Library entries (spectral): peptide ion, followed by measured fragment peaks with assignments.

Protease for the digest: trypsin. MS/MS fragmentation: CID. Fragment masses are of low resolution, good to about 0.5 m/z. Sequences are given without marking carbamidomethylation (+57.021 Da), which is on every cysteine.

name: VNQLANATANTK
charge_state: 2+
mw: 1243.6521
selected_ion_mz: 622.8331
peakList:
  234.1: 20
  243.1: 21
  258.0: 21
  315.3: 18
  325.0: 24
  339.1: 19
  341.1: 22
  342.0: 39
  348.1: 19
  362.1: 21  # y3
  381.2: 73
  389.1: 18
  390.7: 16
  408.1: 22
  410.3: 18
  412.1: 35
  427.3: 24  # a4
  430.1: 56
  431.2: 18
  433.2: 39  # y4
  434.4: 25
  436.9: 25
  449.3: 22
  455.3: 16
  471.3: 226
  471.9: 19
  477.1: 45
  481.0: 27
  487.7: 17
  491.0: 19
  492.8: 16
  495.0: 17
  499.2: 38
  507.0: 22
  509.0: 27
  510.1: 19
  515.5: 18
  516.4: 38
  517.2: 19
  522.2: 19
  526.3: 33  # b5
  534.4: 127  # y5
  535.2: 26
  540.0: 18
  541.1: 33
  542.3: 178
  543.3: 26
  549.6: 16
  569.8: 36
  571.1: 18
  573.3: 39  # y11 2+
  574.0: 26
  576.2: 17
  578.3: 17
  579.2: 20
  581.0: 30
  582.3: 57
  583.4: 19
  585.7: 19
  587.9: 22
  591.1: 45
  592.0: 33
  595.1: 16
  596.5: 142
  597.3: 61
  598.2: 89
  600.0: 16
  600.9: 27
  602.9: 17
  604.3: 110
  605.4: 282  # y6
  606.2: 64  # y6 13C
  612.4: 43
  613.5: 441  # parent-H2O 2+
  614.4: 999
  615.5: 26
  668.3: 19
  687.2: 75
  694.3: 25  # b7-NH3
  711.3: 16
  712.3: 78
  719.3: 100  # y7
  739.3: 30
  740.4: 17
  758.3: 99
  775.3: 19
  790.4: 118  # y8
  791.3: 26  # y8 13C
  799.3: 73
  801.5: 40
  815.2: 17
  883.4: 18
  903.4: 68
  904.3: 20
  930.5: 28
  957.5: 42
  1031.4: 18
  1032.4: 21
  1035.4: 24
  1036.5: 16
Posterior probability: 99%